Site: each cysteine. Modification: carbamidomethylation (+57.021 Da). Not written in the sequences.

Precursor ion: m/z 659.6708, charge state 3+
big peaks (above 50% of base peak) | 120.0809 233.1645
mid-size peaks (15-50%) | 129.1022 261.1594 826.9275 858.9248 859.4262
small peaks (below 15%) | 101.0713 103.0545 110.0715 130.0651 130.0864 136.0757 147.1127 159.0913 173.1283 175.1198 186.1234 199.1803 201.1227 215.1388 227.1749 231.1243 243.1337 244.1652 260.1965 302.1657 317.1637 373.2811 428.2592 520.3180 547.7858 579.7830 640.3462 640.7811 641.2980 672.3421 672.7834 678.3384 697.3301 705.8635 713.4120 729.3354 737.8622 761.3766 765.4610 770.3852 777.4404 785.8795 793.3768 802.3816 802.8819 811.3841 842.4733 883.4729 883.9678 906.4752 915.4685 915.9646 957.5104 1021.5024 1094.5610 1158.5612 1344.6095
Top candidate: FLLEMGKHDEAWM(ox)ILK
How sure: near certain, 99%
Mods: oxidation on M13; Formula: C91H141N21O24S2; Monoisotopic mass: 1975.9900 Da; Precursor mass error: +0.3 ppm; Matched intensity: 84%; Cleavages seen: 12 of 15; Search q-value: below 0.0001; Organism: Mus musculus; Measured neutral mass: 1975.991 Da; Stretches of unproven order: G6-K7, E10-W12
Labelled peaks:
147.1127  y1 +K
260.1965  y2 +L
373.2811  y3 +I
520.3180  y4 +M(ox)
906.4752  y7 +EAW
1021.5024  y8 +D
1158.5612  y9 +H
579.7830  y9 2+
672.3421  y11 2+ +GK
737.8622  y12 2+ +M
802.3816  y13 2+ +E
858.9248  y14 2+ +L
915.4685  y15 2+ +L
261.1594  b2 +FL
129.1022  y1-H2O
130.0864  y1-NH3
842.4733  y7-CH4SO
1094.5610  y9-CH4SO
547.7858  y9-CH4SO 2+
640.3462  y11-CH4SO 2+
705.8635  y12-CH4SO 2+
770.3852  y13-CH4SO 2+
793.3768  y13-H2O 2+
826.9275  y14-CH4SO 2+
883.4729  y15-CH4SO 2+
233.1645  a2
186.1234  internal GK
199.1803  internal LL-CO
215.1388  internal LE-CO
227.1749  internal LL
243.1337  internal LE
317.1637  internal MGK
110.0715  immonium H
120.0809  immonium F
159.0913  immonium W
802.8819  y13 2+ 13C
859.4262  y14 2+ 13C
883.9678  y15-CH4SO 2+ 13C
915.9646  y15 2+ 13C

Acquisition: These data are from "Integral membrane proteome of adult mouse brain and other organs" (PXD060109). Source organism: Mus musculus. The sample: genotype: wild type; material: forebrain; extract: integral membrane fraction (carbonate-extracted); time: adult. Peptides were produced with trypsin as the protease.